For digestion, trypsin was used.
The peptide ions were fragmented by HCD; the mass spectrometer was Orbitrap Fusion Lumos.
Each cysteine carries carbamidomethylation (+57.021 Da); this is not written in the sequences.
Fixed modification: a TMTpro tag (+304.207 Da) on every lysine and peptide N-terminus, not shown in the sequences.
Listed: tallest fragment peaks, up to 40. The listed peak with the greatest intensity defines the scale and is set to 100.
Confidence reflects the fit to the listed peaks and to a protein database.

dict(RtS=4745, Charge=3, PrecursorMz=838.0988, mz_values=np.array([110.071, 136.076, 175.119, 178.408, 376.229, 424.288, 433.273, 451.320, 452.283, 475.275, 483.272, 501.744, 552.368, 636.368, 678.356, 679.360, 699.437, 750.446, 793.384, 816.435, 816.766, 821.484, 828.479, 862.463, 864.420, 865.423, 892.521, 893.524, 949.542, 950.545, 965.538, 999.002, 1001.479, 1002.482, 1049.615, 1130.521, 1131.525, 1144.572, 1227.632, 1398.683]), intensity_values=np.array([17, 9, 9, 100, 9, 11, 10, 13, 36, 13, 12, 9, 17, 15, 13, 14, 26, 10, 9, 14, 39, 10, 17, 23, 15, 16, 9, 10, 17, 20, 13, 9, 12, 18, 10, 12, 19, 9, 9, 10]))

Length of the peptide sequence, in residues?
15 residues long.

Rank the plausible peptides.
FPSPEYM(+15.99)IFDHEFTK (prob. 0.99)

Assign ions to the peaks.
y1: 451.320
y2: 552.368
y3: 699.437
y4: 828.479
y5: 965.538
y5++: 483.272
y7: 1227.632
b1: 452.283
b3: 636.368
b5: 862.463
a1: 424.288
p-CH4SO+++: 816.766
immonium H: 110.071
immonium Y: 136.076

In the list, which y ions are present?
y1, y2, y3, y4, y5 and y7.

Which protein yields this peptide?
General vesicular transport factor p115 (USO1, O60763), residues 601 to 615.

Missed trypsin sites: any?
Missed cleavages: none.

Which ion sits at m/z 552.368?
m/z 552.368 is y2: the last 2 residues (TK), charge 1+.